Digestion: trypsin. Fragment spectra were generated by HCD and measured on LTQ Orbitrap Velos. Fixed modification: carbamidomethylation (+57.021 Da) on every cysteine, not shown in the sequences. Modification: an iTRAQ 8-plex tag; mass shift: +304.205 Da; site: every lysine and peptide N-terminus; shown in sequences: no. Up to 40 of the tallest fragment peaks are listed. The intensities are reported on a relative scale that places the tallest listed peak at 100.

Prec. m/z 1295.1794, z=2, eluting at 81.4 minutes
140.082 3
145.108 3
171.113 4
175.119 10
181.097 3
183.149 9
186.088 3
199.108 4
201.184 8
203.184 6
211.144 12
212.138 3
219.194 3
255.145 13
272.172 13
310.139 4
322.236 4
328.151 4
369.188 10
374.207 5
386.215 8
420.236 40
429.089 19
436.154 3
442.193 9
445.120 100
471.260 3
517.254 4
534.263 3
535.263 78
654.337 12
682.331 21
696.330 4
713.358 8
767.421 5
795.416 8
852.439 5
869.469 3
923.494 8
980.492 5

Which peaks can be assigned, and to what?
175.119 y1 +R | 272.172 y2 +P | 386.215 y3 +N | 713.358 y6 +PTE | 923.494 y8 +PL | 869.469 y15++ | 420.236 b1 +D | 535.263 b2 +D | 682.331 b3 +F | 795.416 b4 +L | 852.439 b5 +G | 980.492 b6 +Q | 255.145 y2-NH3 | 369.188 y3-NH3 | 696.330 y6-NH3 | 517.254 b2-H2O | 654.337 a3 | 767.421 a4 | 171.113 LG internal | 181.097 PT-H2O internal | 183.149 PL-CO internal | 186.088 GQ internal | 199.108 PT internal | 211.144 PL internal | 310.139 PTE-H2O internal | 328.151 PTE internal | 374.207 PLY internal | 442.193 PTEN internal | 471.260 PLYP internal

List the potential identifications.
DDFLGQVDVPLYPLPTENPR 0.99

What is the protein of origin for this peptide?
E3 ubiquitin-protein ligase NEDD4 (Nedd4, Q62940, Rattus norvegicus), residues 156 to 175 (shared; other genes: 1).